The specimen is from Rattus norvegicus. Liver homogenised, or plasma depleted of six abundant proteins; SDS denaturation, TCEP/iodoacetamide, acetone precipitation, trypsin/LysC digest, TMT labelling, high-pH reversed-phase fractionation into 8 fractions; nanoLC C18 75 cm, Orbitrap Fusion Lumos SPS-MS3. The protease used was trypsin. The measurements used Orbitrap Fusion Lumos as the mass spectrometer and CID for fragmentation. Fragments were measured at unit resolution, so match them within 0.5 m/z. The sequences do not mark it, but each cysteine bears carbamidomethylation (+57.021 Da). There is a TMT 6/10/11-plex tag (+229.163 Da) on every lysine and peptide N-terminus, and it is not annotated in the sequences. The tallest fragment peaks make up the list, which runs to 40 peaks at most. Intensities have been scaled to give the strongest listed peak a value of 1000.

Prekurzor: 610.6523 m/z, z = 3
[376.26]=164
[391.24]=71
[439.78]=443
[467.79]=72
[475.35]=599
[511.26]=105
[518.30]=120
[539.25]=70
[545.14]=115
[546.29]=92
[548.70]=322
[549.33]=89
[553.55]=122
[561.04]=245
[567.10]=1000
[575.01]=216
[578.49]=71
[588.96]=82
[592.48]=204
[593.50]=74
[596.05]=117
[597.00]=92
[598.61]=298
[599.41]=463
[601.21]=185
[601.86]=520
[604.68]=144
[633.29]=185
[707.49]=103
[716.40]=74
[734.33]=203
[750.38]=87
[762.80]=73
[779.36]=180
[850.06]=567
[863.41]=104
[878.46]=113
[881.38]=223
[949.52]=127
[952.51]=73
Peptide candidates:
1) TTPSYVAFTDTERL, confident
Modified residues: only the fixed ones
Elemental formula: C79[13C]4H129N18[15N]O27
Theoretical neutral mass: 1828.9410 Da
Neutral mass: 1828.935 Da
Cleavage: one end was not made by the enzyme
Residues whose order the peaks leave open: T2-Y5, E12-R13
Assigned peaks: 518.30 = y4, 633.29 = y5, 734.33 = y6, 881.38 = y7, 952.51 = y8, 750.38 = y13²⁺, 779.36 = b5, 878.46 = b6, 439.78 = b6²⁺, 949.52 = b7, 475.35 = b7²⁺, 548.70 = b8²⁺, 599.41 = b9²⁺, 707.49 = b11²⁺, 850.06 = b13²⁺, 716.40 = y6-H2O, 863.41 = y7-H2O, 467.79 = y8-H2O²⁺, 511.26 = b3-H2O, 762.80 = b12-H2O²⁺, 604.68 = precursor-H2O³⁺